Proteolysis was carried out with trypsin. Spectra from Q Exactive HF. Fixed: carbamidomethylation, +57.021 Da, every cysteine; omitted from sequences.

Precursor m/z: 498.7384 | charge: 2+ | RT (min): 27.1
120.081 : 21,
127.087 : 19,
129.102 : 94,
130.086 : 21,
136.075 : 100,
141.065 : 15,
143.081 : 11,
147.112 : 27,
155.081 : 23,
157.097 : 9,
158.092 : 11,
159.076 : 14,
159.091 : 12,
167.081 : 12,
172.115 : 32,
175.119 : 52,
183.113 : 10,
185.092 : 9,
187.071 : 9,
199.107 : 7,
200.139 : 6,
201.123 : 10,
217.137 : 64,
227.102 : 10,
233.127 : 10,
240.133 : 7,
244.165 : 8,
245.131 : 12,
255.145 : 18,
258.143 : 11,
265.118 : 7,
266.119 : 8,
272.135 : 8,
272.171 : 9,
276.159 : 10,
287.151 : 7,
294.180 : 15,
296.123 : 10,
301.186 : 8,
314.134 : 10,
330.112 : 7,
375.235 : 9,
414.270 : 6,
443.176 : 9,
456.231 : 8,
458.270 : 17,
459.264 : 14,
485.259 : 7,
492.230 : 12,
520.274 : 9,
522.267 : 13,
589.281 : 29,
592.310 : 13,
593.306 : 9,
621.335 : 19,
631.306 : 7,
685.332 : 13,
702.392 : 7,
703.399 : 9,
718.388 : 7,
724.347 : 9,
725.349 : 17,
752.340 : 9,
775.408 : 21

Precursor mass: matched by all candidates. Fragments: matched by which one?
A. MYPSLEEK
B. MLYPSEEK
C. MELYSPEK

Answer: B

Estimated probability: 99%
Peak assignments: 129.102: y1-18, 130.086: y1-17, 136.075: immonium Y, 147.112: y1, 217.137: a2, 245.131: b2, 258.143: y2-18, 276.159: y2, 296.123: internal PSE-18, 314.134: internal PSE, 443.176: internal PSEE, 492.230: y4, 589.281: y5, 752.340: y6